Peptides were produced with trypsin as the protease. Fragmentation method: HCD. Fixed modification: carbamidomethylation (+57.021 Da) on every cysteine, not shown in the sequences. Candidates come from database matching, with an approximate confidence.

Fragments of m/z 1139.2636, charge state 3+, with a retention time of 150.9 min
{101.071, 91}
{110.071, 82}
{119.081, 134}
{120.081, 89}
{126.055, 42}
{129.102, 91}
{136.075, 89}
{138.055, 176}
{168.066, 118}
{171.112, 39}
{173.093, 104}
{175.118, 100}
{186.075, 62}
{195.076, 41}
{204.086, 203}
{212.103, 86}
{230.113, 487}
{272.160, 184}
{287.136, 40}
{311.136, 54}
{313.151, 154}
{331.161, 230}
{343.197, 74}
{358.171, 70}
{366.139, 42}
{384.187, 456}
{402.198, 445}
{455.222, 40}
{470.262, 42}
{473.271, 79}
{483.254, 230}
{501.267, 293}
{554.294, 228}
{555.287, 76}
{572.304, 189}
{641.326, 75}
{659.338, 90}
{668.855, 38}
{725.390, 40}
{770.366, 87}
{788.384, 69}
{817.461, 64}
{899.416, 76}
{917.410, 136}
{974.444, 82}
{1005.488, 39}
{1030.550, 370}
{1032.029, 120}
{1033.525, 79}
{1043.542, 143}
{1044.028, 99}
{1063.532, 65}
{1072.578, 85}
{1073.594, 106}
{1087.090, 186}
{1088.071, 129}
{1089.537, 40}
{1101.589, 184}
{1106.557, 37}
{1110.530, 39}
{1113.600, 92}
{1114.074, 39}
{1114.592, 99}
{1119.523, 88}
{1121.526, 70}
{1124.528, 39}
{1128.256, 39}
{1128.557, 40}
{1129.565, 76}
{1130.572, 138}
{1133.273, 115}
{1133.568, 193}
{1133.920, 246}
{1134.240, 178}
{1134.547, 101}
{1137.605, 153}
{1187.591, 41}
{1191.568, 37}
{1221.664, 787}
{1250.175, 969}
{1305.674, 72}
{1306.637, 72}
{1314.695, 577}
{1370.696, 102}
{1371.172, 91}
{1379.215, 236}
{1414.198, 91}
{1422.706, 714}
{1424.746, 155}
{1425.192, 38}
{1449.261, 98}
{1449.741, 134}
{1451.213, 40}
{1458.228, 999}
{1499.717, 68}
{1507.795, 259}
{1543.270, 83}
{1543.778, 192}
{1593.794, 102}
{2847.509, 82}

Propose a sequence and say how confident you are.
TQTAVASEEGPATLPEAEALLAQHAALRGEVER [0.99]

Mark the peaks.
{"imm(Q)": 101.071, "imm(H)": 110.071, "int(AV)": 171.112, "int(TA)": 173.093, "y1": 175.118, "b2-H2O": 212.103, "b2": 230.113, "int(TAV)": 272.160, "y2-NH3": 287.136, "b3-H2O": 313.151, "b3": 331.161, "int(TAVA)": 343.197, "b4-H2O": 384.187, "b4": 402.198, "a5": 473.271, "b5-H2O": 483.254, "b5": 501.267, "b6-H2O": 554.294, "b6-NH3": 555.287, "b6": 572.304, "b7-H2O": 641.326, "b7": 659.338, "y12^2": 668.855, "y13^2": 725.390, "b8-H2O": 770.366, "b8": 788.384, "y15^2": 817.461, "b9-H2O": 899.416, "b9": 917.410, "b10": 974.444, "y19^2": 1030.550, "y20^2": 1087.090, "b12-H2O": 1124.528, "p-NH3^3": 1133.568, "y10": 1137.605, "y23^2": 1221.664, "y24^2": 1250.175, "y25-H2O^2": 1305.674, "y25^2": 1314.695, "y26-NH3^2": 1370.696, "y26^2": 1379.215, "y27-NH3^2": 1414.198, "y27^2": 1422.706, "y28-H2O^2": 1449.261, "y28-NH3^2": 1449.741, "y28^2": 1458.228, "y29^2": 1507.795, "y30^2": 1543.270, "y30^2 isotope": 1543.778, "y31^2": 1593.794}

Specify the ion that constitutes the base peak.
The identity of the m/z 1458.228 peak is y28^2: the last 28 residues (ASEEGPATLPEAEALLAQHAALRGEVER), charge 2+.

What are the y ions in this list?
y1, y10, y12, y13, y15, y19, y20, y23, y24, y25, y26, y27, y28, y29, y30 and y31.

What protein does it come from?
Spectrin beta chain, non-erythrocytic 2 (SPTBN2, O15020), residues 1084 to 1116.

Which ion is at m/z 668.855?
The peak at m/z 668.855 comes from y12^2, that is, the last 12 residues (AQHAALRGEVER), charge 2+.